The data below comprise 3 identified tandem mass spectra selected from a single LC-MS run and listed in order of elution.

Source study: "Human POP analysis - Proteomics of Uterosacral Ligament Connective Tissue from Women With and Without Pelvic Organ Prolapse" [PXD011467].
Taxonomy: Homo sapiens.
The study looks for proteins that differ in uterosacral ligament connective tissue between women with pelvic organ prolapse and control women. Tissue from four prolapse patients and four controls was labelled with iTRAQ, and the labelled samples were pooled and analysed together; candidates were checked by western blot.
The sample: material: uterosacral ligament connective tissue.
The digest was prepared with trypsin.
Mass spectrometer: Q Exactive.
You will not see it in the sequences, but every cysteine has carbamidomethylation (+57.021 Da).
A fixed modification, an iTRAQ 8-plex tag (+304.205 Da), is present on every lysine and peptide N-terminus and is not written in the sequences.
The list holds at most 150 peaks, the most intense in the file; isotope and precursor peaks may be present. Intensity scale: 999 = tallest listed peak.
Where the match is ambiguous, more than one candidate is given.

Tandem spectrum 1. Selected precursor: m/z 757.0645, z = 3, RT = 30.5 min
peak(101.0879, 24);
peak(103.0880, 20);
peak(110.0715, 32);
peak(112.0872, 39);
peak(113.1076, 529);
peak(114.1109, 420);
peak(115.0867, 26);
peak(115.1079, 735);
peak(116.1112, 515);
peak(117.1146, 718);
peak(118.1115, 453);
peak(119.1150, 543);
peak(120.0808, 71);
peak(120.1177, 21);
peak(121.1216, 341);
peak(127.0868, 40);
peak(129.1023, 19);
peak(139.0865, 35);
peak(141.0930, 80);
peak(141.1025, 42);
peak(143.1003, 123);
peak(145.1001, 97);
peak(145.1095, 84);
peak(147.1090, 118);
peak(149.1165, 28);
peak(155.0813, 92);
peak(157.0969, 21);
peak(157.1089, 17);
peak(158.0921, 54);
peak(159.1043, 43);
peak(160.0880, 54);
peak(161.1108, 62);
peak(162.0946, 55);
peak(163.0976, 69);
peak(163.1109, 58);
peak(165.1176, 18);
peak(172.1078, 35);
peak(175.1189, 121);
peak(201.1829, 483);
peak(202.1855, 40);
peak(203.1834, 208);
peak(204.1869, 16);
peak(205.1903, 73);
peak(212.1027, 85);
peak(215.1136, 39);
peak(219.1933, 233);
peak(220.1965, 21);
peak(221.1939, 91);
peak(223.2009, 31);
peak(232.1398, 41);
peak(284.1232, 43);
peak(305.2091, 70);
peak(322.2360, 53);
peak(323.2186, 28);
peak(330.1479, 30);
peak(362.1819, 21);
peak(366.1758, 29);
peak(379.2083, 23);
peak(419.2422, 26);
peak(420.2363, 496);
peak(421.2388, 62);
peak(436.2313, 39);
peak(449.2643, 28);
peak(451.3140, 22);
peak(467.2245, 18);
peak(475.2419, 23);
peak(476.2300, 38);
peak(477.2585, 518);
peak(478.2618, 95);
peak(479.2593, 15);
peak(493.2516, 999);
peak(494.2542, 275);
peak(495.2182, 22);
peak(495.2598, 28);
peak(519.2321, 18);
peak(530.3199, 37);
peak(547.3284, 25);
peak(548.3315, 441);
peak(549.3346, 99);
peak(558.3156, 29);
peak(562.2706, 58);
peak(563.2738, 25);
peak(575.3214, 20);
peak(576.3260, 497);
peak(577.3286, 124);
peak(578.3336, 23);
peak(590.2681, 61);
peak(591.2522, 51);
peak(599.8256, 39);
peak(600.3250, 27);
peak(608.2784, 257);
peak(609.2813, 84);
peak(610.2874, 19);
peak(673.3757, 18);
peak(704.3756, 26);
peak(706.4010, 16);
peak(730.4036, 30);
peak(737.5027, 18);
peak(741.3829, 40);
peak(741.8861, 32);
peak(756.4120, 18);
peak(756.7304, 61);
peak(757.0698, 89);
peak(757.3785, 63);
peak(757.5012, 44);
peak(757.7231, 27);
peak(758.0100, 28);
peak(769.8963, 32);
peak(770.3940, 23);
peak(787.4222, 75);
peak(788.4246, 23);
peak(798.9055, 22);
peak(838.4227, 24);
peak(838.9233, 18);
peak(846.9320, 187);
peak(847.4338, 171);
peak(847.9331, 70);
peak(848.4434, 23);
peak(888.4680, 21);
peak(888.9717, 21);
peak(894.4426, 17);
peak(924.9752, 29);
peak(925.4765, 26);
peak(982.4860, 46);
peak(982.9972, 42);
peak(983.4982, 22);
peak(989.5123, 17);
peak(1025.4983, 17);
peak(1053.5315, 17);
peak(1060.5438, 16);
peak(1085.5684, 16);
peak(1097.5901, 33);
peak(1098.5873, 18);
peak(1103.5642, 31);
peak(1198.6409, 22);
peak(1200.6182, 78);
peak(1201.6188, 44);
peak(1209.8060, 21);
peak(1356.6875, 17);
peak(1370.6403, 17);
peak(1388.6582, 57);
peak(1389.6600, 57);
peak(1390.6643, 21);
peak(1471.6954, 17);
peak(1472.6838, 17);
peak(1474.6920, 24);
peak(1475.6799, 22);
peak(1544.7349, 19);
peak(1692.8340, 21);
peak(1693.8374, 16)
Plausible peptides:
- DGVPGGPGETGKN[Deamidated]GGFGR selected as M+1 - 90%
Modified residues: deamidation on N13
Formula: C83[13C]14H154N28[15N]2O32
Cleavages seen: 14 of 17
Species: Homo sapiens
Fragment matches: 493.2516 = y5 | 115.1079 = tag reporter | 117.1146 = tag reporter | 119.1150 = tag reporter | 113.1076 = tag reporter | 477.2585 = b2 | 116.1112 = tag reporter | 576.3260 = b3 | 420.2363 = b1 | 118.1115 = tag reporter | 548.3315 = a3 | 114.1109 = tag reporter | 121.1216 = tag reporter | 494.2542 = y5 13C | 608.2784 = y6 | 846.9320 = y15^2 | 847.4338 = y15^2 13C | 577.3286 = b3 13C | 175.1189 = y1 | 549.3346 = a3 13C | 478.2618 = b2 13C | 155.0813 = int PG | 757.0698 = precursor^3 13C | 212.1027 = int PGG | 609.2813 = y6 13C | 787.4222 = b6 | 305.2091 = intact tag | 847.9331 = y15^2 13C2 | 421.2388 = b1 13C | 756.7304 = precursor^3 | 158.0921 = y1-NH3 | 591.2522 = y6-NH3 | 284.1232 = int PGE | 232.1398 = y2 | 741.3829 = y12^2 | 127.0868 = int PG-CO | 599.8256 = y9^2 | 215.1136 = y2-NH3 | 436.2313 = y4 | 112.0872 = immonium R-NH3 | 476.2300 = y5-NH3 | 1097.5901 = y8 | 769.8963 = y13^2 | 741.8861 = y12^2 13C | 730.4036 = b5 | 924.9752 = y17^2 | 558.3156 = b3-H2O | 366.1758 = int PGGPG | 449.2643 = a2 | 495.2598 = y5 13C2 | 600.3250 = y9^2 13C | 925.4765 = y17^2 13C | 838.4227 = y15-NH3^2 | 578.3336 = b3 13C2 | 788.4246 = b6 13C | 770.3940 = y13^2 13C | 379.2083 = y3 | 1198.6409 = y9 | 495.2182 = int PGGPGE | 120.1177 = tag reporter | 1692.8340 = y15 | 888.9717 = b13^2 13C | 362.1819 = y3-NH3 | 157.0969 = int GV | 888.4680 = b13^2 | 129.1023 = int GV-CO | 610.2874 = y6 13C2 | 838.9233 = y15-NH3^2 13C | 673.3757 = b4 | 1098.5873 = y8 13C | 157.1089 = y1-H2O | 1693.8374 = y15 13C | 706.4010 = int TGKN[Deamidated]

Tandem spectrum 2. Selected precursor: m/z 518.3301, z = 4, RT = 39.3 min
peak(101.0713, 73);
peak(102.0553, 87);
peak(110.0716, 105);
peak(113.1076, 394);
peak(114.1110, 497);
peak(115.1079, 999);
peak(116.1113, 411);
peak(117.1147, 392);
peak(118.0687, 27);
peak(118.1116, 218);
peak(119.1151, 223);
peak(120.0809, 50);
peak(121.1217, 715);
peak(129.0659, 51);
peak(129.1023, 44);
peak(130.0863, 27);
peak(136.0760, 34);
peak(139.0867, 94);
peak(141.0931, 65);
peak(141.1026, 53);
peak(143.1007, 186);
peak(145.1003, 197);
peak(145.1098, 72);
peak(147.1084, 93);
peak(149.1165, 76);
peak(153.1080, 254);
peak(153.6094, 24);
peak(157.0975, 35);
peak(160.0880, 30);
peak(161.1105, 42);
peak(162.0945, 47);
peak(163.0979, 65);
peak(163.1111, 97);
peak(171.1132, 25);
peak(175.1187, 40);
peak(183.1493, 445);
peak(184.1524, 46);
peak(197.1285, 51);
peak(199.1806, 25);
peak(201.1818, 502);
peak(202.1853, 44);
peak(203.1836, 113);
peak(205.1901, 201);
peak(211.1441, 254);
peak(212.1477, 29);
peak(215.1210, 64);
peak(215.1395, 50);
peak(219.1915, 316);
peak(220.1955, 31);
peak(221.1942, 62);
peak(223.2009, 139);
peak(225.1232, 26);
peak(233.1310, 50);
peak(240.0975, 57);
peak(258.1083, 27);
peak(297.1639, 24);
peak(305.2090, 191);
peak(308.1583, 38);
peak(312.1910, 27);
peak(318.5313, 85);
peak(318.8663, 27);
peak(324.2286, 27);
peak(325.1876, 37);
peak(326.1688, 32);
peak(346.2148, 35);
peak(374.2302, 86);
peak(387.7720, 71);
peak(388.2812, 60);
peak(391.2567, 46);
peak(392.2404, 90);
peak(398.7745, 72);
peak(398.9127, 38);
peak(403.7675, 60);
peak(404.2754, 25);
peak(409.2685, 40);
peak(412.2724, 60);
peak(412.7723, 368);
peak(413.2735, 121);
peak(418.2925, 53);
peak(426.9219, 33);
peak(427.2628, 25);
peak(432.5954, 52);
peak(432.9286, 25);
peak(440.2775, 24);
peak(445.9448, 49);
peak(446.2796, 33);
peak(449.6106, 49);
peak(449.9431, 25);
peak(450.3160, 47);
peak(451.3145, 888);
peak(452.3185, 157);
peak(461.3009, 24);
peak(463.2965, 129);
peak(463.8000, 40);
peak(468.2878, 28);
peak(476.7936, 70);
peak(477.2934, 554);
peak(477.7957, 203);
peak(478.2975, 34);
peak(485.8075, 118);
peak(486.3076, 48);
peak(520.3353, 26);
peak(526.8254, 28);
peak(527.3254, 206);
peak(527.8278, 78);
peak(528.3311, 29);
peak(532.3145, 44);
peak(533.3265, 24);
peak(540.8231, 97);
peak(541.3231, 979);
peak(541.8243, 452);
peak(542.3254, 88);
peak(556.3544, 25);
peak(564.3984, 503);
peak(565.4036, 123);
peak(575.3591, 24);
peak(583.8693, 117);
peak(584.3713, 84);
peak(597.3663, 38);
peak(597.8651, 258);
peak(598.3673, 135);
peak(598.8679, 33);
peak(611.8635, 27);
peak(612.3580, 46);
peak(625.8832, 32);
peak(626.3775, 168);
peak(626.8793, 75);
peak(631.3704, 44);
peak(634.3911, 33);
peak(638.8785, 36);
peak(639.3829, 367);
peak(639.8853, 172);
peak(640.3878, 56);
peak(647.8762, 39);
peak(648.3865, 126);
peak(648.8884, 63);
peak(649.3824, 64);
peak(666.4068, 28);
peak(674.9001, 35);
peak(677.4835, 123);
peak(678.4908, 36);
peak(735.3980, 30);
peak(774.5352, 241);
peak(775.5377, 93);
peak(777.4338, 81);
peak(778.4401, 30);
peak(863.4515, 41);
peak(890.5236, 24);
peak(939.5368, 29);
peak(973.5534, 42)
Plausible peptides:
- SKEQLTPLIK selected as M+1 - 99%
Modified residues: only the fixed ones
Formula: C73[13C]21H165N22[15N]3O25
Cleavages seen: 9 of 9
Species: Homo sapiens
Fragment matches: 115.1079 = tag reporter | 541.3231 = b4^2 | 451.3145 = y1 | 121.1217 = tag reporter | 477.2934 = b3^2 | 564.3984 = y2 | 114.1110 = tag reporter | 541.8243 = b4^2 13C | 183.1493 = int PL-CO | 116.1113 = tag reporter | 113.1076 = tag reporter | 117.1147 = tag reporter | 412.7723 = b2^2 | 639.3829 = b6-H2O^2 | 597.8651 = b5^2 | 211.1441 = int PL | 774.5352 = y4 | 119.1151 = tag reporter | 118.1116 = tag reporter | 477.7957 = b3^2 13C | 305.2090 = intact tag | 639.8853 = b6-H2O^2 13C | 452.3185 = y1 13C | 598.3673 = b5^2 13C | 648.3865 = b6^2 | 565.4036 = y2 13C | 677.4835 = y3 | 413.2735 = b2^2 13C | 775.5377 = y4 13C | 392.2404 = b1 | 542.3254 = b4^2 13C2 | 102.0553 = immonium E | 101.0713 = immonium Q | 387.7720 = y4^2 | 648.8884 = b6^2 13C | 403.7675 = b2-H2O^2 | 240.0975 = int EQ-H2O | 640.3878 = b6-H2O^2 13C2 | 197.1285 = int LT-H2O | 215.1395 = int LT | 184.1524 = int PL-CO 13C | 532.3145 = b4-H2O^2 | 678.4908 = y3 13C | 478.2975 = b3^2 13C2 | 598.8679 = b5^2 13C2 | 212.1477 = int PL 13C | 468.2878 = b3-H2O^2 | 324.2286 = int PLI | 258.1083 = int EQ | 312.1910 = int LTP

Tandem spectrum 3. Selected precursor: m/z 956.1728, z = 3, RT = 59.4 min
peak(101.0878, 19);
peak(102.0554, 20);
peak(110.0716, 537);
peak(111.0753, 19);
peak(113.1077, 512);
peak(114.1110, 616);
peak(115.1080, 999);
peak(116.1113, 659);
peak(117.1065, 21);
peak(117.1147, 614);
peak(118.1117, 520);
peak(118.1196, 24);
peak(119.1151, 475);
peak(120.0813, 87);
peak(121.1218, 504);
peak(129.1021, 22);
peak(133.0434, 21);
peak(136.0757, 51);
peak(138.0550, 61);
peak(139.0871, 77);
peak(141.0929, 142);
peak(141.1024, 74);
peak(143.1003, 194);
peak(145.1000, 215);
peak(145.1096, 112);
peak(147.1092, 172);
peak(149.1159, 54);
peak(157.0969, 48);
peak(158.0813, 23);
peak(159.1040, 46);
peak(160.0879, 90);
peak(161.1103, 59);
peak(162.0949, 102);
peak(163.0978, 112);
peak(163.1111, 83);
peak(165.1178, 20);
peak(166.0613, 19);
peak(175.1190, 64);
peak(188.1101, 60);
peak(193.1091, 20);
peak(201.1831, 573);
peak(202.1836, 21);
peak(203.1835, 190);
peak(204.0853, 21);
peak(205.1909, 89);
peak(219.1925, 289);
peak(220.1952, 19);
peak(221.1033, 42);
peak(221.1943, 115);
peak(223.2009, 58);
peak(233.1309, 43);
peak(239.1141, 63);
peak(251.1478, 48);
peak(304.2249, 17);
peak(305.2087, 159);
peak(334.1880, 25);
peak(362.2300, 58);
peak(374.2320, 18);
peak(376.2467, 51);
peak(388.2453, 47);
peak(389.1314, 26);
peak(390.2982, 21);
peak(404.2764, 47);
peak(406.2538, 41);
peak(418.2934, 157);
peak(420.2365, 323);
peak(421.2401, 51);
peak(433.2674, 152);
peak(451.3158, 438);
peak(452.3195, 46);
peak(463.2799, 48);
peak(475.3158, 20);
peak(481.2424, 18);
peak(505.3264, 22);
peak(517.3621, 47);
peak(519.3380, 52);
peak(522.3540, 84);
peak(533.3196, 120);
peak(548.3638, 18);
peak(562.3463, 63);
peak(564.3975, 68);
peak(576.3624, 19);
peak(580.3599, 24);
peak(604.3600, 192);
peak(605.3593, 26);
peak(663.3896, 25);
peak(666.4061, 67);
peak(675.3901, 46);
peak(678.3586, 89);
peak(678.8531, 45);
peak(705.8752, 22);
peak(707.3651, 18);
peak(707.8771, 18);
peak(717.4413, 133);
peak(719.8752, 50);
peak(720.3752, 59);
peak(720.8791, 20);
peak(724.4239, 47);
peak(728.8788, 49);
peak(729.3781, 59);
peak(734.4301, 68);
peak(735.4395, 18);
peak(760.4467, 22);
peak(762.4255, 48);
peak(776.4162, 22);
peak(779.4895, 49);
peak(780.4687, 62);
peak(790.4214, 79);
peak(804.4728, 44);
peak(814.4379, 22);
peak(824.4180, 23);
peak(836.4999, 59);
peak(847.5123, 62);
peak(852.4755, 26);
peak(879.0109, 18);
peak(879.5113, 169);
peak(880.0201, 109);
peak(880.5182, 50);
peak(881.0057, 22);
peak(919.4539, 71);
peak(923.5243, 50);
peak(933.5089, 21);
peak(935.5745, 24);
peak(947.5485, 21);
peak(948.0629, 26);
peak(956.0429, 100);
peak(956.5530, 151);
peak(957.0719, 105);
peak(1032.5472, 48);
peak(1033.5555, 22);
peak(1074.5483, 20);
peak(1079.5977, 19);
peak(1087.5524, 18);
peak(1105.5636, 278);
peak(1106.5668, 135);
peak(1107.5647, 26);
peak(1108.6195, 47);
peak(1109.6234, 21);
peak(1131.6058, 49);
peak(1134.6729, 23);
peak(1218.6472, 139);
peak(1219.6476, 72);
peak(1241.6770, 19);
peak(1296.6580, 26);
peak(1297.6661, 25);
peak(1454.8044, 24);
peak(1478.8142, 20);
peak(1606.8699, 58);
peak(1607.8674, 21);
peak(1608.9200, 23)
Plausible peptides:
- DLALSEGDIHTLGCGVAQCLK selected as M+1 - 99%
Modified residues: only the fixed ones
Formula: C108[13C]14H205N33[15N]2O39S2
Cleavages seen: 16 of 20
Species: Homo sapiens
Fragment matches: 115.1080 = tag reporter | 116.1113 = tag reporter | 114.1110 = tag reporter | 117.1147 = tag reporter | 110.0716 = immonium H | 118.1117 = tag reporter | 113.1077 = tag reporter | 121.1218 = tag reporter | 119.1151 = tag reporter | 451.3158 = y1 | 420.2365 = b1 | 1105.5636 = b8 | 604.3600 = b3 | 305.2087 = intact tag | 1218.6472 = b9 | 1106.5668 = b8 13C | 717.4413 = b4 | 533.3196 = b2 | 678.3586 = b10^2 | 1219.6476 = b9 13C | 564.3975 = y2 | 729.3781 = b11^2 13C | 720.3752 = b11-H2O^2 13C | 421.2401 = b1 13C | 719.8752 = b11-H2O^2 | 923.5243 = y5 | 728.8788 = b11^2 | 724.4239 = y3 | 452.3195 = y1 13C | 804.4728 = b5 | 852.4755 = y4 | 1296.6580 = y9 | 605.3593 = b3 13C | 1107.5647 = b8 13C2 | 389.1314 = int SEGD | 1297.6661 = y9 13C | 118.1196 = tag reporter | 776.4162 = b12-H2O^2 | 505.3264 = a2 | 933.5089 = b6 | 117.1065 = tag reporter | 133.0434 = immonium C(cam) | 720.8791 = b11-H2O^2 13C2 | 102.0554 = immonium E | 111.0753 = immonium H 13C | 576.3624 = a3 | 1087.5524 = b8-H2O